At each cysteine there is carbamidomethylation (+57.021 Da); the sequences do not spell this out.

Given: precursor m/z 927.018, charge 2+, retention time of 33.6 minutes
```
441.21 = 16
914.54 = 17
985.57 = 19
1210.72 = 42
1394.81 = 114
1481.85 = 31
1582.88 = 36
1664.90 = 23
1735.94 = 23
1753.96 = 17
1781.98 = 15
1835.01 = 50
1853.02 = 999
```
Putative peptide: AAQTSPSPKAGAATGRIVAV
Probability: 0.90
Monoisotopic mass: 1852.0167 Da
Intensity explained: 95%
Bonds covered: 9 of 19
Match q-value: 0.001
Source protein: ATP synthase F(1) complex subunit beta, mitochondrial (ATP5F1B, P06576)
Taxon: Homo sapiens
Order not shown by the fragments: A2-Q3, P6-S7, P8-K9, G11-V18
Peak annotations: 914.54 is y10; 985.57 is y11; 1210.72 is y13; 1394.81 is y15; 1481.85 is y16; 1582.88 is y17; 1781.98 is y19; 1664.90 is b18; 1735.94 is b19; 441.21 is b5-H2O; 1853.02 is p

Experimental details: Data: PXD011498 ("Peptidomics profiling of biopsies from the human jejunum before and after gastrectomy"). Sample origin: Homo sapiens. The sample: material: jejunum biopsy tissue; extract: peptides, guanidine HCl homogenate, acetonitrile precipitation, HLB solid phase extraction, reduced and alkylated. Data were acquired on peptides that had not been treated with a protease. Run on Q Exactive.